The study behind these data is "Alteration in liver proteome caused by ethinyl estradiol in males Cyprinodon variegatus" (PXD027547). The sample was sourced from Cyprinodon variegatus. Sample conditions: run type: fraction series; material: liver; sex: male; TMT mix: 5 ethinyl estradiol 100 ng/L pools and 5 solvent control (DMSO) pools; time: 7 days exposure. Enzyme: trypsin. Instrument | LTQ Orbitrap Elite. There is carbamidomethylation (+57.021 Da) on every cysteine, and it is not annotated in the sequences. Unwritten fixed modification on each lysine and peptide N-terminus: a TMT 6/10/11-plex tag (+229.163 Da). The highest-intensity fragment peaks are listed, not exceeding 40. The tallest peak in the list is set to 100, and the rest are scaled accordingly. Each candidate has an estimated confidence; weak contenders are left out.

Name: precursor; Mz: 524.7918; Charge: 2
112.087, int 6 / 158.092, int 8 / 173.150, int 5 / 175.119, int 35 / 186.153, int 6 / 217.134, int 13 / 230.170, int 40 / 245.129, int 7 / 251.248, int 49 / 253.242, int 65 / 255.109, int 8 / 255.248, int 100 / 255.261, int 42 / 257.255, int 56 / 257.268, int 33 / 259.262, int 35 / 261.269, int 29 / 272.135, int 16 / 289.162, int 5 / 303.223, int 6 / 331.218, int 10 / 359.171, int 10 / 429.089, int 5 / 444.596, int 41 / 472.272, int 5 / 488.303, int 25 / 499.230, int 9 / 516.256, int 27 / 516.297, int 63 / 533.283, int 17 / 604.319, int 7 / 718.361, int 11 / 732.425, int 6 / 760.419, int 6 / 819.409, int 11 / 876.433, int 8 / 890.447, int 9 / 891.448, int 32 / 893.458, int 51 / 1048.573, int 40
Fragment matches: 175.119 (y(1) +R), 289.162 (y(2) +N), 533.283 (y(4) +PF), 604.319 (y(5) +A), 718.361 (y(6) +N), 331.218 (b(1) +T), 516.297 (b(3) +NA), 760.419 (b(5) +PF), 158.092 (y(1)-NH3), 272.135 (y(2)-NH3), 516.256 (y(4)-NH3), 303.223 (a(1)), 488.303 (a(3)), 732.425 (a(5)), 1048.573 (precursor), 359.171 (internal PFN), 112.087 (imm. R-NH3), 230.170 (tag ion)
Suggested sequence: TNAPFNR (0.99)
Modifications: only the fixed ones | Molecular formula: C43[13C]4H74N13[15N]O13 | Calculated monoisotopic mass: 1047.5664 Da | Precursor error: +2.5 ppm | Bonds covered: 5 of 6 | Observed mass: 1047.569 Da | Stretches of unproven order: P4-F5